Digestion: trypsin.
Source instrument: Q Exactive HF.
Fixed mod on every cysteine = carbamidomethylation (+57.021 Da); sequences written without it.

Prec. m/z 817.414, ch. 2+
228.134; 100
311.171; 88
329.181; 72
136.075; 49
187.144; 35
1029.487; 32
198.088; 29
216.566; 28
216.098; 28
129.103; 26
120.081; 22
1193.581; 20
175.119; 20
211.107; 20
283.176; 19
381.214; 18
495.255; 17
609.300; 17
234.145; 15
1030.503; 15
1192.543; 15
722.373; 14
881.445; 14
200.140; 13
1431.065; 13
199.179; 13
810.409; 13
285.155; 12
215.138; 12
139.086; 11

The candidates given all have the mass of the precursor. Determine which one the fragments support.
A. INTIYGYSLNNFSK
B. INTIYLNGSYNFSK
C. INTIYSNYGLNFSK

Chosen: A (INTIYGYSLNNFSK).

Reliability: 0.99
Assignments:
228.134 b2+
311.171 b3-H2O+
329.181 b3+
136.075 immonium Y
187.144 int. TI-CO
1029.487 y9+
198.088 int. NT-H2O
216.098 int. NT
129.103 y1-H2O+
120.081 immonium F
211.107 b2-NH3+
381.214 y3+
495.255 y4+
609.300 y5+
234.145 y2+
1192.543 y10+
722.373 y6+
200.140 a2+
215.138 int. TI